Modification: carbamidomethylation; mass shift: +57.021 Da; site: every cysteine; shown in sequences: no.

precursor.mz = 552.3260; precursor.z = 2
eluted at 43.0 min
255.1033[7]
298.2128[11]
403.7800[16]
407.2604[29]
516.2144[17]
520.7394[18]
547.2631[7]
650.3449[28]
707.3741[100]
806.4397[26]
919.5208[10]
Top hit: ALLVGGADFIK
Confidence in the match: confident
Alternatives: none in contention
PTMs: none
Molecular formula: C52H86N12O14
Theoretical neutral mass: 1102.6386 Da
Precursor mass error: -1.1 ppm
Matched intensity: 76%
Bond coverage: 5 of 10
Protein: Metallo-dependent hydrolase (CCNA_03225, A0A0H3CCS1)
Residues whose order the peaks leave open: A1-L2, G6-D8, F9-K11
Ion assignments: 407.2604 = y3+; 650.3449 = y6+; 707.3741 = y7+; 806.4397 = y8+; 919.5208 = y9+; 298.2128 = b3+

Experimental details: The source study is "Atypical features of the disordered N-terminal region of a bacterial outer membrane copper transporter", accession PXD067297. This sample is of Caulobacter vibrioides NA1000 origin. The digesting enzyme was trypsin. Which instrument? timsTOF Pro.